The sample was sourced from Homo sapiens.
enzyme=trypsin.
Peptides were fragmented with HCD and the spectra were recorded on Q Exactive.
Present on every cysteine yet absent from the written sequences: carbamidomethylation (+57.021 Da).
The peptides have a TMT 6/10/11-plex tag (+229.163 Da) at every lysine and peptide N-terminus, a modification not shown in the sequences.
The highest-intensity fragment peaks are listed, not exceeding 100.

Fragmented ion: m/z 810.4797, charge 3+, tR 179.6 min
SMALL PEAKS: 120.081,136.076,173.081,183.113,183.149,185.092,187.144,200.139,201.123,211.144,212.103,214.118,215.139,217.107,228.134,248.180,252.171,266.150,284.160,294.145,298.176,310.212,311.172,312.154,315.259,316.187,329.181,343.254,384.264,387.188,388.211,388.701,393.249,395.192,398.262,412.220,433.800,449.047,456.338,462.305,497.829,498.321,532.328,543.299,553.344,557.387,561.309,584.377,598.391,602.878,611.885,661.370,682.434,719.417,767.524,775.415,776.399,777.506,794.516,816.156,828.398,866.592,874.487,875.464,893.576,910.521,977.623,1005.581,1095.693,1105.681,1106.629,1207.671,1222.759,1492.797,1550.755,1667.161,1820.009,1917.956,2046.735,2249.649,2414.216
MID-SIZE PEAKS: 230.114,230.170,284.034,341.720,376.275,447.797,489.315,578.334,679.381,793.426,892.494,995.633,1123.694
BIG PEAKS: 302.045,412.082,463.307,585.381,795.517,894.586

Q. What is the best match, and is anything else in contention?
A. LLEPLVTQVTTLVNTN[Deamidated]SK
Confidence: very high, 99%
Runners-up: none found

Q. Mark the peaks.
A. y2 at 463.307 | b5 at 795.517 | b3 at 585.381 | b6 at 894.586 | y5 at 793.426 | intact tag at 230.170 | y6 at 892.494 | y3 at 578.334 | y1 at 376.275 | internal TQ at 230.114 | b7 at 995.633 | b8 at 1123.694 | y4 at 679.381 | b2 at 456.338 | y5-NH3 at 776.399 | b4 at 682.434 | b1 at 343.254 | internal VTQ at 329.181 | b7-H2O at 977.623 | a5 at 767.524 | internal VT-H2O at 183.113 | a6 at 866.592 | internal VTQ-H2O at 311.172 | internal VT at 201.123 | y5-H2O at 775.415 | b8-H2O at 1105.681 | internal TTL-H2O at 298.176 | y9 at 1207.671 | y6-NH3 at 875.464 | y8 at 1106.629 | internal TL at 215.139 | b5-H2O at 777.506 | b9 at 1222.759 | y7 at 1005.581 | internal TL-CO at 187.144 | a1 at 315.259 | internal QV-CO at 200.139 | internal PL-CO at 183.149 | y5-H2O^2 at 388.211 | a3 at 557.387 | internal QV at 228.134 | internal PL at 211.144 | a8 at 1095.693 | y3-NH3 at 561.309 | internal VN at 214.118 | y4-H2O at 661.370 | y5-NH3^2 at 388.701 | internal PLV at 310.212 | internal TQ-H2O at 212.103 | internal TTL at 316.187

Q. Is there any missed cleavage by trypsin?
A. No missed sites.

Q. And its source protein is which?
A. Catenin alpha-1 (CTNNA1, P35221), residues 28 to 45.